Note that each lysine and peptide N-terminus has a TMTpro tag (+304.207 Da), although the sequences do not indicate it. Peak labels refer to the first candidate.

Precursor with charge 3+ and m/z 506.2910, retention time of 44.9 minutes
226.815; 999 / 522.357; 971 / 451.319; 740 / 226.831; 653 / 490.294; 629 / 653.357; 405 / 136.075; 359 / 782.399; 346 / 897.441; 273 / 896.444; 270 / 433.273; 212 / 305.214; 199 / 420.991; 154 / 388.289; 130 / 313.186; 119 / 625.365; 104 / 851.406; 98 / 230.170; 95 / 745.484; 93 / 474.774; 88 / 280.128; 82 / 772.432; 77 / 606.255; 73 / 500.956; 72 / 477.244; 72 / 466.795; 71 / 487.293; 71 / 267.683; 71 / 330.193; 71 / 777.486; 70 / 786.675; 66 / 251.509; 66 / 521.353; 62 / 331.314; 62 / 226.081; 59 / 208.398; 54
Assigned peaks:
  451.319 y1+ +K
  522.357 y2+ +A
  433.273 b1+ +Q
  490.294 b2+ +G
  653.357 b3+ +Y
  782.399 b4+ +E
  896.444 b5+ +N
  625.365 a3+
  136.075 immonium Y
  305.214 tag ion
  897.441 b5+ M+1
Shortlist:
#1 QGYENVAK: 0.99
Theoretical neutral mass: 1515.8542 Da
Precursor mass error: -2.0 ppm
Backbone bonds with an ion: 7 of 7
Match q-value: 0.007
Measured neutral mass: 1515.851 Da

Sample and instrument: Protease used: trypsin. The instrument used was Orbitrap Fusion Lumos.